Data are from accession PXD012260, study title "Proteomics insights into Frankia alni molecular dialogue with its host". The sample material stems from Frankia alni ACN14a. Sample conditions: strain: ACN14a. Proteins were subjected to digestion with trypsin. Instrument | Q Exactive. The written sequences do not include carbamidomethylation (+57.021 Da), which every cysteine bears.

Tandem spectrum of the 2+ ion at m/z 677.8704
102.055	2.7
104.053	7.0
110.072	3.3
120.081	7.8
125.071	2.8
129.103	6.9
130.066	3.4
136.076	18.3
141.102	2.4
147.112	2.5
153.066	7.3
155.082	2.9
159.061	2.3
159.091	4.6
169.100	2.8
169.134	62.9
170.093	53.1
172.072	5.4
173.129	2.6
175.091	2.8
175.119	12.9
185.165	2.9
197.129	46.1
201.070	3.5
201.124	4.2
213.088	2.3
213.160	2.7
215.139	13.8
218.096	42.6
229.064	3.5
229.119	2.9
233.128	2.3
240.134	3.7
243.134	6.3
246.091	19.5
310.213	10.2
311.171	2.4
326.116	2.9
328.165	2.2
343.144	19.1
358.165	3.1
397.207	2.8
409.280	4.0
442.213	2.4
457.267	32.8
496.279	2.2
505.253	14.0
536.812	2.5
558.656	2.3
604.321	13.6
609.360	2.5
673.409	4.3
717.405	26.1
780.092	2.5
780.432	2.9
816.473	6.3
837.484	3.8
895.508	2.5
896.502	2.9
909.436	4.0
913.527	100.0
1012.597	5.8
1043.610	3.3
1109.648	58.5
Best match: NMPVPVLVGSWR, probability 99%
Modifications: none; Formula: C62H99N17O15S; Calculated monoisotopic mass: 1353.7227 Da; Error: +2.6 ppm; Bond coverage: 8 of 11; From protein: L-threonylcarbamoyladenylate synthase (FRAAL5943, Q0RDA2); Location: 61-72
Interpreted peaks: y8+ = 913.527 | PV-CO internal = 169.134 | y10+ = 1109.648 | PV internal = 197.129 | a2+ = 218.096 | y8++ = 457.267 | y6+ = 717.405 | b2+ = 246.091 | b3+ = 343.144 | y4+ = 505.253 | y5+ = 604.321 | y1+ = 175.119 | PVL internal = 310.213 | immonium M = 104.053 | y7+ = 816.473 | y9+ = 1012.597 | immonium W = 159.091 | VPVL internal = 409.280 | b2-NH3+ = 229.064 | y8-NH3+ = 896.502 | b3-NH3+ = 326.116 | VL-CO internal = 185.165 | VL internal = 213.160 | y8-H2O+ = 895.508 | b4+ = 442.213